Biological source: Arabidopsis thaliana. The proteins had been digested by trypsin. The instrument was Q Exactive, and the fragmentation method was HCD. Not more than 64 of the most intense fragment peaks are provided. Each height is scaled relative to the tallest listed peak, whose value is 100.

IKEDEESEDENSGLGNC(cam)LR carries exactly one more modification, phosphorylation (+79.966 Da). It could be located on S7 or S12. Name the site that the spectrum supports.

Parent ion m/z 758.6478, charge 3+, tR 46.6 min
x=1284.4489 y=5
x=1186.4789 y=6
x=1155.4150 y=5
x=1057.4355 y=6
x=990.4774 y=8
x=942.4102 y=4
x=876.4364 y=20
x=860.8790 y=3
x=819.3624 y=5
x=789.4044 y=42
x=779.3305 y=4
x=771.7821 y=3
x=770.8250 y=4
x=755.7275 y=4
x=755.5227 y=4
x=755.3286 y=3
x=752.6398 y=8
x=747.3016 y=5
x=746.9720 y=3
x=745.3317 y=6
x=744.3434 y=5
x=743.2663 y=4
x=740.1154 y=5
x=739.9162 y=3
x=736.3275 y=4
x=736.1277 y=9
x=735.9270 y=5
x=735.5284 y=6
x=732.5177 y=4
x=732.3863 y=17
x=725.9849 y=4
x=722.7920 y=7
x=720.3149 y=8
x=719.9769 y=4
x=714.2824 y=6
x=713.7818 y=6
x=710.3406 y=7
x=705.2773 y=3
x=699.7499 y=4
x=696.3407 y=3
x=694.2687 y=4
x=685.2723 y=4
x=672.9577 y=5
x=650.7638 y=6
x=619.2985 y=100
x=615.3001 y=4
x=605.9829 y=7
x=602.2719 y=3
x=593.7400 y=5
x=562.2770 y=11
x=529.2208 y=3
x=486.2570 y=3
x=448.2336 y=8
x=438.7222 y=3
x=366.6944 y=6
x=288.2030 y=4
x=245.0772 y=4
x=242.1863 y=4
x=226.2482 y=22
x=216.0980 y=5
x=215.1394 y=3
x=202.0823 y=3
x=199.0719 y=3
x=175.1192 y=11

y8 at 876.4364, y9 at 990.4774 and b9 at 1155.4150 can be matched with the modification on S7, but not with it on S12. Result: site S7, IKEDEES(ph)EDENSGLGNC(cam)LR.

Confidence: 99%
Annotation: y5 = 619.2985, y7 = 789.4044, y8 = 876.4364, y6 = 732.3863, y4 = 562.2770, y1 = 175.1192, parent-H2O^3+ = 752.6398, y3 = 448.2336, y9 = 990.4774, b13-H3PO4^2+ = 722.7920, b9-H3PO4 = 1057.4355, b10-H3PO4 = 1186.4789, b11-H3PO4^2+ = 650.7638, y6^2+ = 366.6944, b9 = 1155.4150, b10 = 1284.4489, b6 = 744.3434, b10-H3PO4^2+ = 593.7400, b14-H3PO4^2+ = 779.3305, b2 = 242.1863, b11^2+ = 699.7499, b12^2+ = 743.2663, y2 = 288.2030, b5 = 615.3001, internal-ED = 245.0772, b8-H3PO4 = 942.4102, parent-H3PO4^3+ = 725.9849, b13^2+ = 771.7821, internal-NS = 202.0823, y8^2+ = 438.7222, b9-H3PO4^2+ = 529.2208, b4 = 486.2570, y5-NH3 = 602.2719